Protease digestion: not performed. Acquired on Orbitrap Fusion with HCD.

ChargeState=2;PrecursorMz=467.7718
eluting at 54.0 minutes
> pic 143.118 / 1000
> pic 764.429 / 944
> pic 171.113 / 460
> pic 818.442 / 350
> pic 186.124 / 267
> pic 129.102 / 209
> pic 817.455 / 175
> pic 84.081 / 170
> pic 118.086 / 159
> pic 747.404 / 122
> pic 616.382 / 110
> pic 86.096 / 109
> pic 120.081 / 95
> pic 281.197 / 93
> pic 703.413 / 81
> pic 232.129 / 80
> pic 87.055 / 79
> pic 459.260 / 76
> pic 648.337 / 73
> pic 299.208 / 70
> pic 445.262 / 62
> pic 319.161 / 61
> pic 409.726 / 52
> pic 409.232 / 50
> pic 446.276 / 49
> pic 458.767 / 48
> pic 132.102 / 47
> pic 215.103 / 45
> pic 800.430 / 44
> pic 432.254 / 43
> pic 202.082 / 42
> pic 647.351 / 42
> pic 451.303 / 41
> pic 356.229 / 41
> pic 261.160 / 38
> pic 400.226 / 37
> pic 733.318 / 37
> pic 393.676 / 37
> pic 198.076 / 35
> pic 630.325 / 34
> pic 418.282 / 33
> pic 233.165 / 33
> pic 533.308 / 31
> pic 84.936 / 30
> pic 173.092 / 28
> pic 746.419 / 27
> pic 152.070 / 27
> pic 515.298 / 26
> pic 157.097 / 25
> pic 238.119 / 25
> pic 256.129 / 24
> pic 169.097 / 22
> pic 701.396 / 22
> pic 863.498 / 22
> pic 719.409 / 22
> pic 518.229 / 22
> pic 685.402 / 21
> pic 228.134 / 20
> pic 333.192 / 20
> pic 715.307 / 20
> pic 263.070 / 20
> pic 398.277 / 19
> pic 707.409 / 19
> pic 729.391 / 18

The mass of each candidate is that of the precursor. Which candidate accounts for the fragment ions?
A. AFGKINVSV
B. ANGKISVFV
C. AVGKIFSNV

C
Matched b and y ions by option: 5 for A, 5 for B and 14 for C.

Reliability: 99%
Ion assignments: 84.08 immonium K-NH3 | 86.10 immonium L/I | 87.06 immonium N | 118.09 y1 | 120.08 immonium F | 129.10 VG-CO internal | 143.12 a2 | 157.10 VG internal | 171.11 b2 | 186.12 GK internal | 202.08 SN internal | 215.10 y2-NH3 | 228.13 b3 | 232.13 y2 | 233.17 IF-CO internal | 261.16 IF internal | 299.21 GKI internal | 319.16 y3 | 356.23 b4 | 398.28 VGKI internal | 400.23 b8-H2O²⁺ | 409.23 b8²⁺ | 432.25 y8²⁺ | 446.28 GKIF internal | 451.30 b5-H2O | 458.77 p-H2O²⁺ | 459.26 p-NH3²⁺ | 616.38 b6 | 685.40 b7-H2O | 703.41 b7 | 707.41 y6 | 746.42 y7-H2O | 747.40 y7-NH3 | 764.43 y7 | 800.43 b8-NH3 | 817.46 b8 | 863.50 y8